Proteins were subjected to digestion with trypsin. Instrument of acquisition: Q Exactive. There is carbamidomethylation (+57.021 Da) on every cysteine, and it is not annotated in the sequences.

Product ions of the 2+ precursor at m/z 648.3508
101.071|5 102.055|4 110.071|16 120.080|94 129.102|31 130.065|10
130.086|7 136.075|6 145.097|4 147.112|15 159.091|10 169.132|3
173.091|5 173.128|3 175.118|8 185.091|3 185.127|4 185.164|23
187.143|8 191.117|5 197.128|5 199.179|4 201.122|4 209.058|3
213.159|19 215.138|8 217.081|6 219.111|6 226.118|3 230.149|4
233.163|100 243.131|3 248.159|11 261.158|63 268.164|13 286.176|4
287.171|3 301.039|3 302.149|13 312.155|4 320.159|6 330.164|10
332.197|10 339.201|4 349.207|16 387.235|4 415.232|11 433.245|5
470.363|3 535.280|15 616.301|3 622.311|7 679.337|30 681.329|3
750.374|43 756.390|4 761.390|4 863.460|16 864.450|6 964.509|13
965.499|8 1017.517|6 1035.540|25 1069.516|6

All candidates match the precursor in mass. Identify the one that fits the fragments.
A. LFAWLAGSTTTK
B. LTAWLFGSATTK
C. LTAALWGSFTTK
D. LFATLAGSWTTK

Answer: D, LFATLAGSWTTK.

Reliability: 0.99
Explained peaks: 233.163 a2; 120.080 imm F; 261.158 b2; 750.374 y7; 129.102 y1-H2O; 679.337 y6; 1035.540 y10; 349.207 y3; 863.460 y8; 147.112 y1; 535.280 y4; 302.149 internal-FAT-H2O; 964.509 y9; 268.164 internal-ATL-H2O; 248.159 y2; 415.232 b4-H2O; 332.197 b3; 159.091 imm W; 187.143 internal-TL-CO; 215.138 internal-TL; 622.311 y5; 130.086 y1-NH3; 219.111 internal-FA; 320.159 internal-FAT; 197.128 internal-TL-H2O; 191.117 internal-FA-CO; 433.245 b4; 173.091 internal-AT; 230.149 y2-H2O; 185.127 internal-LA; 286.176 internal-ATL; 145.097 internal-AT-CO